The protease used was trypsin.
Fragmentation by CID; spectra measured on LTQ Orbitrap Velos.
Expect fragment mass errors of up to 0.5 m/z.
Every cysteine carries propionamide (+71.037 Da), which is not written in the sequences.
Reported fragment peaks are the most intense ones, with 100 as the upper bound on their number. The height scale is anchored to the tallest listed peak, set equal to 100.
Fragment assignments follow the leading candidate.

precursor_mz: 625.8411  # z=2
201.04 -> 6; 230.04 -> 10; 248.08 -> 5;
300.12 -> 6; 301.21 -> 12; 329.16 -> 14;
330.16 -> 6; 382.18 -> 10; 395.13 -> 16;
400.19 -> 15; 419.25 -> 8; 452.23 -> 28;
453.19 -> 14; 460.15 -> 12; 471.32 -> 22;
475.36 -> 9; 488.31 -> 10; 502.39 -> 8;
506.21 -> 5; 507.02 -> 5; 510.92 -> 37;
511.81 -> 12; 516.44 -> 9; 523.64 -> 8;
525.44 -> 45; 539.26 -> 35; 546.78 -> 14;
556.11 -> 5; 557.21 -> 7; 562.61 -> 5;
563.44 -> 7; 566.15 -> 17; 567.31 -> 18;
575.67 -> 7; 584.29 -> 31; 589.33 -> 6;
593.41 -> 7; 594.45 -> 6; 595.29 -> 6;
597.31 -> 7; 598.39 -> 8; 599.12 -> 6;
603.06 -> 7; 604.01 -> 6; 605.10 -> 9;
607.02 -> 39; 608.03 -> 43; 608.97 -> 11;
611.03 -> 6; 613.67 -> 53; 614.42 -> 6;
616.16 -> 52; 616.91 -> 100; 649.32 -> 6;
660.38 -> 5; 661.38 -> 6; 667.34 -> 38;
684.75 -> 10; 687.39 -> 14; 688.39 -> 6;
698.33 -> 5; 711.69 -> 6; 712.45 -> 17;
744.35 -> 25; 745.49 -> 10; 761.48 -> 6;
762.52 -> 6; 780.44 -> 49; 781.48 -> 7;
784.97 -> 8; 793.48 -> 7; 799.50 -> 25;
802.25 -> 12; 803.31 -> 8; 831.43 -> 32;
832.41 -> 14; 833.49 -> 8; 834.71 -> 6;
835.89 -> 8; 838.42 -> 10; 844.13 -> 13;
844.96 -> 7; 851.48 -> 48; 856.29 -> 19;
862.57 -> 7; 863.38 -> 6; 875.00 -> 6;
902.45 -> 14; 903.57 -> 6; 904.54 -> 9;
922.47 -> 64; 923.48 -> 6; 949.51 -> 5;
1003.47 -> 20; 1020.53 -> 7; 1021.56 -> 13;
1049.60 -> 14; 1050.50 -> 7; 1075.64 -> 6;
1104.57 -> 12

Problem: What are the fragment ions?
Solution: 248.08 y2 +TK | 395.13 y3 +F | 452.23 y4 +G | 539.26 y5 +S | 667.34 y6 +Q | 780.44 y7 +I | 851.48 y8 +A | 922.47 y9 +A | 1021.56 y10 +V | 546.78 y11^2 +A | 230.04 b3 +SAA | 329.16 b4 +V | 400.19 b5 +A | 471.32 b6 +A | 584.29 b7 +I | 712.45 b8 +Q | 799.50 b9 +S | 856.29 b10 +G | 1003.47 b11 +F | 1104.57 b12 +T | 649.32 y6-H2O | 1075.64 y11-NH3 | 382.18 b5-H2O | 838.42 b10-H2O | 301.21 a4 | 616.91 p-H2O^2 | 923.48 y9 13C

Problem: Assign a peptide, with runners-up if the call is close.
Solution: SAAVAAIQSGFTK, 99%

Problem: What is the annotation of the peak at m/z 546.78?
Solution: m/z 546.78 is y11^2: the last 11 residues (AVAAIQSGFTK), charge 2+.

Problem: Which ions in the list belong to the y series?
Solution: y2, y3, y4, y5, y6, y7, y8, y9, y10 and y11.